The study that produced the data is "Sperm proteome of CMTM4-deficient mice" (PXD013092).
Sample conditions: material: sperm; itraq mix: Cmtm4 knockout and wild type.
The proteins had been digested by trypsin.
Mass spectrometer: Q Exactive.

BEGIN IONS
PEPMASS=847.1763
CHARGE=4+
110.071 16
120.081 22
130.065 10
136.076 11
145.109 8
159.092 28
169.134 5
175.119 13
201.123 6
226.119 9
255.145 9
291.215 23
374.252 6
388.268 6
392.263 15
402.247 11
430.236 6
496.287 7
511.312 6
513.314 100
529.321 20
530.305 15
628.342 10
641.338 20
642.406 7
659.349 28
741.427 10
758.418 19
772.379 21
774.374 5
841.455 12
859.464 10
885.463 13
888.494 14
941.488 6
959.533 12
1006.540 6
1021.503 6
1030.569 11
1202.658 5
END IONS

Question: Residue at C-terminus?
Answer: That is arginine (R).

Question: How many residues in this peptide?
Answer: Length: 28 residues.

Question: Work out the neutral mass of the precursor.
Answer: The value is 3384.676 Da, the product of (m/z − 1.00728) and 4.

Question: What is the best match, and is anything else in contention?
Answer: [+144.1021]-SGLQEVTLTDEVTHLNC[+57.0215]WQAAFLDPQLR
Est. probability: 0.99

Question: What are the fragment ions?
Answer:
| m/z | ion |
|---|---|
| 513.314 | y4 |
| 659.349 | b5 |
| 159.092 | Imm-W |
| 120.081 | Imm-F |
| 641.338 | b5-H2O |
| 758.418 | b6 |
| 110.071 | Imm-H |
| 530.305 | b4 |
| 888.494 | y7 |
| 175.119 | y1 |
| 841.455 | b7-H2O |
| 959.533 | y8 |
| 402.247 | b3 |
| 1030.569 | y9 |
| 628.342 | y5 |
| 741.427 | y6 |
| 859.464 | b7 |
| 226.119 | PQ internal |
| 145.109 | whole tag |
| 496.287 | y4-NH3 |
| 941.488 | b16++ |
| 374.252 | a3 |
| 201.123 | VT internal |
| 1021.503 | b17++ |

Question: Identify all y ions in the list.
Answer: y1, y4, y5, y6, y7, y8 and y9.

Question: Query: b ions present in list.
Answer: b3, b4, b5, b6, b7, b16 and b17.